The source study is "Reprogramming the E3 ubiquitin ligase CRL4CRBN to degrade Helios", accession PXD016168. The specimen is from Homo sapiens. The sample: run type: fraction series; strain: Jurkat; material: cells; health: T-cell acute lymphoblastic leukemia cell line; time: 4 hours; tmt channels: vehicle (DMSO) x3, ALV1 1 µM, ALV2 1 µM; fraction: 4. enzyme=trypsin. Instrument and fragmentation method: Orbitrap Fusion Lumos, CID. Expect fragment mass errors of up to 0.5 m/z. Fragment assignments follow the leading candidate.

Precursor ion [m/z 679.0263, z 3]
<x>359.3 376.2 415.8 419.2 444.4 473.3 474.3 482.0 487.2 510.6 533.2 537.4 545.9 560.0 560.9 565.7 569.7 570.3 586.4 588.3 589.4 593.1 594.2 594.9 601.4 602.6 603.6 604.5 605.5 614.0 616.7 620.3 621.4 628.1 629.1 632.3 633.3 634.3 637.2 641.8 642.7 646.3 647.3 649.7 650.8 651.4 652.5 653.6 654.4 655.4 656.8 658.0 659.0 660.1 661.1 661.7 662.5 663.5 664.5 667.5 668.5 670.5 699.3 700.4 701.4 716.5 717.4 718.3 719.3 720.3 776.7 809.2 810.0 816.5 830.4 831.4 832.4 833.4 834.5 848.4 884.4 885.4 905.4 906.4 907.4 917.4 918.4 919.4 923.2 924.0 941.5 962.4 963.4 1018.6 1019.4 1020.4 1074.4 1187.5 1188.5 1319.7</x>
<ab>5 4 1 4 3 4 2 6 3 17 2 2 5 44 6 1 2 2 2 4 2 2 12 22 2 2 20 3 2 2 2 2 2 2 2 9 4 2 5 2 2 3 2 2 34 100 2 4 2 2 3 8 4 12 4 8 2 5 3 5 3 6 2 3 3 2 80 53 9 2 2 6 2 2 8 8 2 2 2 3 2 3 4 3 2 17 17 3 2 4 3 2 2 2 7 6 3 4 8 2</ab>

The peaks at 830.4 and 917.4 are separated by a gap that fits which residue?
For a gap of 87.0, the match is serine (S), with residue mass 87.0.

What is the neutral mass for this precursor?
2034.057 Da, obtained as 3 × (m/z − 1.00728).

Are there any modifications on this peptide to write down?
Yes; a TMT 6/10/11-plex tag on the N-terminus.

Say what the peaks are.
419.2 [y3 +PFR]; 717.4 [y6 +PNS]; 830.4 [y7 +I]; 917.4 [y8 +S]; 537.4 [y10^2+ +GV]; 533.2 [b3 +[TMT6plex]-TAM]; 632.3 [b4 +V]; 905.4 [b6 +SW]; 962.4 [b7 +G]; 1019.4 [b8 +G]; 510.6 [b8^2+]; 560.0 [b9^2+ +V]; 603.6 [b10^2+ +S]; 660.1 [b11^2+ +I]; 701.4 [b5-18]; 1187.5 [b10-18]; 594.2 [b10-18^2+]; 650.8 [b11-18^2+]; 633.3 [b4 iso1]; 906.4 [b6 iso1]; 1020.4 [b8 iso1]

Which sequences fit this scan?
[TMT6plex]-TAMVSWGGVSIPNSPFR, 99%

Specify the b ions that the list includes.
b3, b4, b6, b7, b8, b9, b10 and b11.

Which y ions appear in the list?
y3, y6, y7, y8 and y10.